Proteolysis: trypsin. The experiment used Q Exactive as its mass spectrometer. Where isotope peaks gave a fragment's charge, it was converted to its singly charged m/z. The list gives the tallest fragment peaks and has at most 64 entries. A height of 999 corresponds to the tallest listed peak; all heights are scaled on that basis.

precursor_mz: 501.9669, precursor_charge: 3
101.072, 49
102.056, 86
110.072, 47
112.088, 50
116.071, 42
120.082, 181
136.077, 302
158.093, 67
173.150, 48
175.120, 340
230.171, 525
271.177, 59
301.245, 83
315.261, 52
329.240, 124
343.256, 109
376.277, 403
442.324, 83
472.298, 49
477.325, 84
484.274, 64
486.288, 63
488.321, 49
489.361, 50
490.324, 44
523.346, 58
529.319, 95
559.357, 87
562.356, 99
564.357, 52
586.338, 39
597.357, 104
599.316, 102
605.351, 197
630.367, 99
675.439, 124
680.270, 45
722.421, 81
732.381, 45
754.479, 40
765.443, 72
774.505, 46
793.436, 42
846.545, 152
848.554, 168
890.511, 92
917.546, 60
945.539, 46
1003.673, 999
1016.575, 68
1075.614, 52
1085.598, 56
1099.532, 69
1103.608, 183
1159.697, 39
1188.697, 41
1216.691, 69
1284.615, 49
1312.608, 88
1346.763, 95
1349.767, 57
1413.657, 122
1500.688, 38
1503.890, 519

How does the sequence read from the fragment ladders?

The precursor at m/z 501.9669 with charge 3+ has a neutral mass of 1502.879 Da.

From the C-terminus, the y series, with water plus one proton (19.018) as its origin:
y1 175.120: +156.102 = R
y 488.321: +313.201 = a gap of unknown composition
y 559.357: +71.036 = A
y 722.421: +163.064 = Y
y 890.511: +168.090 = a gap, perhaps A + P
y 1159.697: +269.186 = a gap, perhaps L/I + R
From the end of the y ladder to the whole peptide (MH+): 344.19 = D with the terminal +229.16

b series | from N-terminus | start H+ (1.007):
b 945.539: +944.532 = a gap of unknown composition
b 1016.575: +71.036 = A
b 1103.608: +87.033 = S
b 1216.691: +113.083 = L/I
Subtracting water and the last b ion from MH+: 269.18 = a gap, perhaps L/I + R

The complement of y 175.120 lies 113.08 from b 1216.691: L/I

That gives [TMT6plex]-D{269.186}{168.090}YASLLR; these steps do not settle the rest. Mass does not tell L from I, so L stands for either.

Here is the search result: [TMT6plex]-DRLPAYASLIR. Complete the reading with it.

269.186 = RL (calculated 269.185)
168.090 = PA (calculated 168.090)
The peptide's calculated mass is 1502.877 Da.

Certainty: 0.99
Interpreted peaks:
| m/z | ion |
|---|---|
| 112.088 | R-NH3 immonium |
| 136.077 | Y immonium |
| 158.093 | y1-NH3 |
| 175.120 | y1 |
| 230.171 | cleaved tag |
| 271.177 | y2-NH3 |
| 484.274 | b2-NH3 |
| 488.321 | y4 |
| 559.357 | y5 |
| 597.357 | b3-NH3 |
| 722.421 | y6 |
| 765.443 | b5-NH3 |
| 890.511 | y8 |
| 917.546 | a6 |
| 945.539 | b6 |
| 1016.575 | b7 |
| 1075.614 | a8 |
| 1085.598 | b8-H2O |
| 1103.608 | b8 |
| 1159.697 | y10 |
| 1188.697 | a9 |
| 1216.691 | b9 |
| 1503.890 | precursor |